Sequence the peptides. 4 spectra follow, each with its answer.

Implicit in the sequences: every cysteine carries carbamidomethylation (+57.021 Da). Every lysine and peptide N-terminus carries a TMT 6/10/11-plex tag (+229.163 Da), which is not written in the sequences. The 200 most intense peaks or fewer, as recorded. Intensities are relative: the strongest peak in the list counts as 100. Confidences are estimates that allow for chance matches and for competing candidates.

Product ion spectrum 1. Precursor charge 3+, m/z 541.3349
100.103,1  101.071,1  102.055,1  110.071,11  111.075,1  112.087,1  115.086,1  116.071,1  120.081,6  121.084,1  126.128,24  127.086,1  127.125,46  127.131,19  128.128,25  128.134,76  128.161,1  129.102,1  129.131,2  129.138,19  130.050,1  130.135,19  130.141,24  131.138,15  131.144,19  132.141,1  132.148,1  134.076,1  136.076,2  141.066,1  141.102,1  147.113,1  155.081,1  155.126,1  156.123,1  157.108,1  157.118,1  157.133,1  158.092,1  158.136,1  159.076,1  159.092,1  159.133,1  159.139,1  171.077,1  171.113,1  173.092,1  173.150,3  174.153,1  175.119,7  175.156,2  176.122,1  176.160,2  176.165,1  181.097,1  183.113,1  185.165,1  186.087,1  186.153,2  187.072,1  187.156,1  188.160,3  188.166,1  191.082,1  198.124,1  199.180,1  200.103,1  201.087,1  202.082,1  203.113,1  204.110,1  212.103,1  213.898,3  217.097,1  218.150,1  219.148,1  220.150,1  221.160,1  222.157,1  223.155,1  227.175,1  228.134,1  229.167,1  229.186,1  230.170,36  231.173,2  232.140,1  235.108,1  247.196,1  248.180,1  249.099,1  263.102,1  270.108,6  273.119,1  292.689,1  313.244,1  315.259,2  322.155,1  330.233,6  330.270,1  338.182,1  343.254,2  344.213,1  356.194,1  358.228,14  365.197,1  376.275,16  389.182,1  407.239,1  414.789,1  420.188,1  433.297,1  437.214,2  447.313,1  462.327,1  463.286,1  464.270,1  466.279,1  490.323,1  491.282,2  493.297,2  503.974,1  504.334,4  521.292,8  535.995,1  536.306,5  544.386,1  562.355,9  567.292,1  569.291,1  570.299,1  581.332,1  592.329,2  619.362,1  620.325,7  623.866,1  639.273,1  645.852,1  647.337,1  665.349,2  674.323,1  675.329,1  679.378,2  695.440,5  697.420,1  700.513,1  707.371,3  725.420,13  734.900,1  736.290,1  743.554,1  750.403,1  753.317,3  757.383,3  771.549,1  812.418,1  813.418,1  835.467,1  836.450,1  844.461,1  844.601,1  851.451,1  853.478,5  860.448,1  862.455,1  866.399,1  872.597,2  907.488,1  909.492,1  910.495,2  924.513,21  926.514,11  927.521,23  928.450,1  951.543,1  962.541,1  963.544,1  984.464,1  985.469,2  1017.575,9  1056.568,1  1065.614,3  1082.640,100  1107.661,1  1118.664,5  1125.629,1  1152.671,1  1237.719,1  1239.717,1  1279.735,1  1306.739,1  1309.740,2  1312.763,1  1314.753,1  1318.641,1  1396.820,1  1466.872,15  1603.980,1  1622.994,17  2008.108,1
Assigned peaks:
tag reporter	126.128
tag reporter	127.125
tag reporter	127.131
tag reporter	128.128
tag reporter	128.134
tag reporter	129.131
tag reporter	129.138
tag reporter	130.135
tag reporter	130.141
tag reporter	131.138
tag reporter	131.144
tag reporter+i	132.141
tag reporter+i	132.148
whole tag	230.170
whole tag+i	231.173
a1	315.259
b1	343.254
y1	376.275
y2	433.297
y3	504.334
y4	619.362
b8^2	623.866
b2	700.513
a3	743.554
y5	750.403
b3	771.549
a4	844.601
y6	851.451
b4	872.597
b6	1118.664
y8	1279.735
Proposed peptides: {"LKATMDAGK": "strong, 90%"}

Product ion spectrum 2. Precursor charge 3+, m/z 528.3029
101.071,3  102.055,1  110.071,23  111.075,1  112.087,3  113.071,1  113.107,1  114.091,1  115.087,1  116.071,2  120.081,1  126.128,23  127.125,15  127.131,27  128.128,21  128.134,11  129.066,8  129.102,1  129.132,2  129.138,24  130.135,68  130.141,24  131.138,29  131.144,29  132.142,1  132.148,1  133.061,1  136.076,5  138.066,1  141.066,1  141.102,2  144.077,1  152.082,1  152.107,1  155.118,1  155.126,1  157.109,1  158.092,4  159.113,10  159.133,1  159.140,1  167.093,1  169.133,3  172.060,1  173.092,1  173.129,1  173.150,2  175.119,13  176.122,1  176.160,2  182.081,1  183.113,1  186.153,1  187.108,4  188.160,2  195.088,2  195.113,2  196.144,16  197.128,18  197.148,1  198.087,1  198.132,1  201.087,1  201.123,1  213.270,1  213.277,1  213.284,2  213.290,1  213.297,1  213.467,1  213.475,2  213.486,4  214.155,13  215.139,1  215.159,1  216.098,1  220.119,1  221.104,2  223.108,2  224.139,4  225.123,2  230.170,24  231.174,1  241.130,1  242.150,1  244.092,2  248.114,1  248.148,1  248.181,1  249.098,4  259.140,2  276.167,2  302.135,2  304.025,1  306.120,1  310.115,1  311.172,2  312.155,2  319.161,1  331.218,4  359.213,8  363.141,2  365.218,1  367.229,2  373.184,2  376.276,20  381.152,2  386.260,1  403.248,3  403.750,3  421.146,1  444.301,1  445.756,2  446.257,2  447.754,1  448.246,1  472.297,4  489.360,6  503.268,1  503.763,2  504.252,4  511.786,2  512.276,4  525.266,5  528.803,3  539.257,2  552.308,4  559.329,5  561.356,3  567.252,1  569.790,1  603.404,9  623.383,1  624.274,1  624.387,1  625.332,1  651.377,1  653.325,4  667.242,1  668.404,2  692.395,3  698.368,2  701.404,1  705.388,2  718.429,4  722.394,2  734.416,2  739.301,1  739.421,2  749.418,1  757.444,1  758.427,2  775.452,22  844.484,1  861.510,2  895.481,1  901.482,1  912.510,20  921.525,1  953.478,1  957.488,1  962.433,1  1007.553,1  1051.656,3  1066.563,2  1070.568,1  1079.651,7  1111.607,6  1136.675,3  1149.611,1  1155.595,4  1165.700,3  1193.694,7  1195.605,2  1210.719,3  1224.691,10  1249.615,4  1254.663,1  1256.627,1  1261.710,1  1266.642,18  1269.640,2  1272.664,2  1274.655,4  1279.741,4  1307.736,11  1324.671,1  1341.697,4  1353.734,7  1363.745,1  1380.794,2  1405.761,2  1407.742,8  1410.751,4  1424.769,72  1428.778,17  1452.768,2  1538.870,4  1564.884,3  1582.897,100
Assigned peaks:
immonium E	102.055
immonium R-NH3	112.087
tag reporter	126.128
tag reporter	127.125
tag reporter	127.131
tag reporter	128.128
tag reporter	128.134
tag reporter	129.132
tag reporter	129.138
tag reporter	130.135
tag reporter	130.141
tag reporter	131.138
tag reporter	131.144
tag reporter+i	132.142
tag reporter+i	132.148
immonium Y	136.076
y1-H2O	157.109
y1-NH3	158.092
y1	175.119
y1+i	176.122
whole tag	230.170
whole tag+i	231.174
y2-NH3	259.140
y2	276.167
a1	331.218
b1	359.213
y3-NH3	373.184
a2	444.301
b2	472.297
y5	504.252
b3	559.329
b4	722.394
y6-NH3	844.484
y6	861.510
y7-NH3	1007.553
a5	1051.656
b5	1079.651
y8	1111.607
b6	1136.675
a7	1165.700
b7	1193.694
y9	1224.691
a8	1279.741
b8	1307.736
precursor	1582.897
Proposed peptides: {"ELSYKGGNTR": "strong, 90%"}

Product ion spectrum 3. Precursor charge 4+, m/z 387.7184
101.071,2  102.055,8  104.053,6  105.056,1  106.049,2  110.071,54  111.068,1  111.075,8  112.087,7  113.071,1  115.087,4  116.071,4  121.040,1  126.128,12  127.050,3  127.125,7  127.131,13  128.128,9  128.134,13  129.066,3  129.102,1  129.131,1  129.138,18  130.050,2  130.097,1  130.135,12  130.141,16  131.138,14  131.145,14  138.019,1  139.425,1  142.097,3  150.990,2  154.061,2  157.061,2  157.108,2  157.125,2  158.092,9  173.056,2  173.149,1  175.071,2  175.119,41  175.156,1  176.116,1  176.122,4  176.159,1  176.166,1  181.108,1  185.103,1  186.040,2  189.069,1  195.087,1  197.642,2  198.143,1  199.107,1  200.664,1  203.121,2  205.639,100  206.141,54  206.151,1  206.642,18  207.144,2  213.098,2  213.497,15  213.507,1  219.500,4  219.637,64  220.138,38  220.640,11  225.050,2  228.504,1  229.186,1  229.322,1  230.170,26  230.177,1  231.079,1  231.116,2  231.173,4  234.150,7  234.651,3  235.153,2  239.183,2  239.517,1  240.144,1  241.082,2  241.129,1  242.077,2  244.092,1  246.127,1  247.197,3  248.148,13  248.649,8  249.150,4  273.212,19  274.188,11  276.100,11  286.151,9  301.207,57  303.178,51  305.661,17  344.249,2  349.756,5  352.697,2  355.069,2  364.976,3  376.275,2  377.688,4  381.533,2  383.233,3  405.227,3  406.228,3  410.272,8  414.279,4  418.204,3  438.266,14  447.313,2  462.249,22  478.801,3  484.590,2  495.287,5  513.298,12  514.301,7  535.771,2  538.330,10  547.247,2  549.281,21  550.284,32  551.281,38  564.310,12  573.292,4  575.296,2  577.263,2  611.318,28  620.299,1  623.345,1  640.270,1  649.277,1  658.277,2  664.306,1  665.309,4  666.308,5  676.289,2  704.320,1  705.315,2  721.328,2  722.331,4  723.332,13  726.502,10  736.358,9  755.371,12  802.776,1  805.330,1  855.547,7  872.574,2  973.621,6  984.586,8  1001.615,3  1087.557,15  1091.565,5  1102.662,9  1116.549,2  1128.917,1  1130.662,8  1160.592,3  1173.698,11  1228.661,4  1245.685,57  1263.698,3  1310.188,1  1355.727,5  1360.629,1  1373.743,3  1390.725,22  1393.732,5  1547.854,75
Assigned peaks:
immonium Q	101.071
immonium E	102.055
immonium R-NH3	112.087
tag reporter	126.128
tag reporter	127.125
tag reporter	127.131
tag reporter	128.128
tag reporter	128.134
tag reporter	129.131
tag reporter	129.138
tag reporter	130.135
tag reporter	130.141
tag reporter	131.138
tag reporter	131.145
y1-H2O	157.108
y1-NH3	158.092
y1	175.119
y1+i	176.122
whole tag	230.170
y2-NH3	286.151
y2	303.178
y3	418.204
y4	547.247
b6^2	623.345
y5-H2O	658.277
y5	676.289
b2-NH3	726.502
y6	805.330
b3-NH3	855.547
b3	872.574
a4	973.621
b4-NH3	984.586
b4	1001.615
a5	1102.662
b5	1130.662
b6-NH3	1228.661
b6	1245.685
b7-H2O	1355.727
b7	1373.743
precursor	1547.854
Proposed peptides: {"RKEEEDQR": "very strong, 99%"}

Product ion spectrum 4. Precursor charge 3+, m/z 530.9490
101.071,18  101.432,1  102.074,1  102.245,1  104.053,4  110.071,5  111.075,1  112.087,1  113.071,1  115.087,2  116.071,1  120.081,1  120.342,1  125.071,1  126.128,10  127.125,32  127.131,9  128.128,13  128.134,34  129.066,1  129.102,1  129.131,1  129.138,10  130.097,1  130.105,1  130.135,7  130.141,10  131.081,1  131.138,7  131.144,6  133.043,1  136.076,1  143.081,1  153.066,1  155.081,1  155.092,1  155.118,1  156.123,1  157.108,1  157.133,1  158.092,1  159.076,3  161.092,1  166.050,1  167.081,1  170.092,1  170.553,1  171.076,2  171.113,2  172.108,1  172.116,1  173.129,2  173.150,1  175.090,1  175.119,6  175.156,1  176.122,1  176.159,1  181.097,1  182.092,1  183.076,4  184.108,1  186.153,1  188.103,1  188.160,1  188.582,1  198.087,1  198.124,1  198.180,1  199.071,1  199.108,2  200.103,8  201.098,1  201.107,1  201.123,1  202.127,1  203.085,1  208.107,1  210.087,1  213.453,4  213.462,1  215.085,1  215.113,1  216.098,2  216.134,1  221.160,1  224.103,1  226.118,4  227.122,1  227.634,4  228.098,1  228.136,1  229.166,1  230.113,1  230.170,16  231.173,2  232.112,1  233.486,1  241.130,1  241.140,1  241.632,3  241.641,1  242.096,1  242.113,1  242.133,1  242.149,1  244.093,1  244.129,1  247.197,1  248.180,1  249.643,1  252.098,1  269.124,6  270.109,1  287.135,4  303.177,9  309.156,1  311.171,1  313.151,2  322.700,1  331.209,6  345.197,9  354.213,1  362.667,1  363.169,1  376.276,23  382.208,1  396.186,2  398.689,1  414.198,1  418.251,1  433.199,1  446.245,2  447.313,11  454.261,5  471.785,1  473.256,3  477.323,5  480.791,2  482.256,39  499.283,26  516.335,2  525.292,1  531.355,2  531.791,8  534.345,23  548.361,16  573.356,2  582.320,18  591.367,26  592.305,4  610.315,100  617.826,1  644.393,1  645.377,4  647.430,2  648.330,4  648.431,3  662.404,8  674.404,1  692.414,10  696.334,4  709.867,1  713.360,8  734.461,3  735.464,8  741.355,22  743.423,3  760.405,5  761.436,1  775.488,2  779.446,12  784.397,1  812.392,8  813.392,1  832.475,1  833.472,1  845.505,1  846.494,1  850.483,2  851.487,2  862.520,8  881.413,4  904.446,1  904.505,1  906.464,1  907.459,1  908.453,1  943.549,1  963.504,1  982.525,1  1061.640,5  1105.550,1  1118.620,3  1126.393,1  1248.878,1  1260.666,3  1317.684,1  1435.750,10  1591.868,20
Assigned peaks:
immonium Q	101.071
immonium Q+i	102.074
immonium M	104.053
immonium H	110.071
immonium H+i	111.075
tag reporter	126.128
tag reporter	127.125
tag reporter	127.131
tag reporter	128.128
tag reporter	128.134
tag reporter	129.131
tag reporter	129.138
tag reporter	130.135
tag reporter	130.141
internal AS-CO	131.081
tag reporter	131.138
tag reporter	131.144
internal AS	159.076
internal MA-CO	175.090
internal TGG-H2O	198.087
internal MA	203.085
internal TGG	216.098
whole tag	230.170
whole tag+i	231.173
b2^2	241.632
b1	345.197
b4-NH3^2	362.667
y1	376.276
a2	454.261
y2	477.323
b2	482.256
y3-H2O	516.335
y3	534.345
y4-H2O	573.356
a3	582.320
y4	591.367
b3-H2O	592.305
b3	610.315
y5-H2O	674.404
y5	692.414
a4	713.360
b4	741.355
y6-H2O	761.436
y6	779.446
a5	784.397
b5	812.392
b5+i	813.392
y7-H2O	832.475
y7-H2O+i	833.472
y7	850.483
b6-H2O	881.413
y8-H2O	963.504
Proposed peptides: {"DHQMASTGGTK": "very strong, 99%"}

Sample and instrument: The sample was obtained from Homo sapiens. Digest: trypsin. Spectra from Q Exactive HF-X. Multiply charged fragments may be listed at their singly charged m/z, since the data were charge-deconvoluted.